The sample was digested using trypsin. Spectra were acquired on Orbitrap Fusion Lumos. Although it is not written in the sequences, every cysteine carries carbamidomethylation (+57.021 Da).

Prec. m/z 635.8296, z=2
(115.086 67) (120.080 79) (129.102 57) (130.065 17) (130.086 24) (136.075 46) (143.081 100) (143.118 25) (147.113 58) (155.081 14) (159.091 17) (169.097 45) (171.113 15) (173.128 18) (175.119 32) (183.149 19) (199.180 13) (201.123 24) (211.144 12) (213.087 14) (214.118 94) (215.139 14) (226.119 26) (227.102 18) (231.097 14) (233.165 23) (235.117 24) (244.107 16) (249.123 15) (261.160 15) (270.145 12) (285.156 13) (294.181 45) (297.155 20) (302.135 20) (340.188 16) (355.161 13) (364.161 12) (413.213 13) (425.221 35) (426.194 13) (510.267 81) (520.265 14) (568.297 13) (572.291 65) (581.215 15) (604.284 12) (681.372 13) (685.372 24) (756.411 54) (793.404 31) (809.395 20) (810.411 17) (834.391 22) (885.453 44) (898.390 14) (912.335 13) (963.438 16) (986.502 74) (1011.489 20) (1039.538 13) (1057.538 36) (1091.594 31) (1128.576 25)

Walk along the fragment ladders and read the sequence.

The precursor, m/z 635.8296 with charge state 2+, has neutral mass 1269.645 Da.

Reading the y ions from the C-terminus, with water plus a proton (19.018) as the start:
y1 147.113: +128.095 = K
y2 294.181: +147.068 = F
y3 425.221: +131.040 = M
y4 572.291: +147.070 = F
y5 685.372: +113.081 = L/I
y6 756.411: +71.039 = A
y7 885.453: +129.042 = E
y8 986.502: +101.049 = T
y9 1057.538: +71.036 = A
y10 1128.576: +71.038 = A
MH+ minus the last y ion: 142.08 = perhaps A + A

b ions, from the N-terminus, starting at a proton (1.007):
b2 143.081: +142.074 = perhaps A + A
b3 214.118: +71.037 = A
b4 285.156: +71.038 = A

Putting the steps together: (142.074 Da)AATEALFMFK. This is not a full sequence. L = Leu or Ile.

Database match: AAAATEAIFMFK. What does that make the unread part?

The gap of 142.074 is AA, calculated 142.074.
Peptide mass: 1269.643 Da (calculated).

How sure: 0.99
Fragment matches: 115.086 = a2 | 120.080 = imm F | 129.102 = y1-H2O | 130.086 = y1-NH3 | 143.081 = b2 | 147.113 = y1 | 213.087 = int(TE-H2O) | 214.118 = b3 | 231.097 = int(TE) | 233.165 = int(IF-CO) | 261.160 = int(IF) | 285.156 = b4 | 294.181 = y2 | 302.135 = int(ATE) | 425.221 = y3 | 520.265 = y9-H2O^2+ | 572.291 = y4 | 685.372 = y5 | 756.411 = y6 | 885.453 = y7 | 986.502 = y8 | 1057.538 = y9 | 1128.576 = y10